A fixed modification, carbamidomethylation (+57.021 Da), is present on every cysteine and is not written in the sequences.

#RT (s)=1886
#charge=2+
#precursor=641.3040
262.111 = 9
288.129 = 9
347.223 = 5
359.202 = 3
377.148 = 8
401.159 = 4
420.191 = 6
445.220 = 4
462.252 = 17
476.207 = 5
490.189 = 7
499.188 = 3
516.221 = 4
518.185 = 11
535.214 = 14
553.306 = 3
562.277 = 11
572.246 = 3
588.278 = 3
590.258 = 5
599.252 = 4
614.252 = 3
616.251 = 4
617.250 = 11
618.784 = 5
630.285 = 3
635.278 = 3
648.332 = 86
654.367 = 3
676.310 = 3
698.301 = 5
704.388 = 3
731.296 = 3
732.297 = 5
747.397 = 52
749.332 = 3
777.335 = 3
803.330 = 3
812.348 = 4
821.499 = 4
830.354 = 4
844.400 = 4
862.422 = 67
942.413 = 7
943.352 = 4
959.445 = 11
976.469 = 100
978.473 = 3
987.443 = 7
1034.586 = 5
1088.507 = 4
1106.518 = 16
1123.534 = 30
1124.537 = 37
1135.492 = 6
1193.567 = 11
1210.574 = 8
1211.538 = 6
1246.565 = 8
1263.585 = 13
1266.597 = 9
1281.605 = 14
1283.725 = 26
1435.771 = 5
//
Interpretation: ASFNDVWDTVK 99%
PTMs: none; Calculated monoisotopic mass: 1280.6037 Da; Precursor error: -8.0 ppm; Share of listed intensity explained: 71%; Bonds covered: 9 of 10; Organism: Periconia digitata; Order taken from the database: T9-V10
Fragment assignments: 288.13 [b3-H2O+]; 347.22 [y3+]; 420.19 [b4+]; 445.22 [y4-NH3+]; 462.25 [y4+]; 518.19 [b5-NH3+]; 535.21 [b5+]; 562.28 [y9++]; 617.25 [b6-NH3+]; 648.33 [y5+]; 747.40 [y6+]; 803.33 [b7-NH3+]; 844.40 [y7-H2O+]; 862.42 [y7+]; 959.45 [y8-NH3+]; 976.47 [y8+]; 1106.52 [y9-NH3+]; 1123.53 [y9+]; 1124.54 [y9+ isotope]; 1135.49 [b10+]; 1193.57 [y10-NH3+]; 1210.57 [y10+]; 1281.61 [prec+]

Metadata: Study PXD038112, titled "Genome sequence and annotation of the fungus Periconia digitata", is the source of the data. Derived from Periconia digitata. Sample conditions: strain: Y3 (CNCM I-4278); material: mycelium. The protease used was trypsin. Data acquired on timsTOF Pro.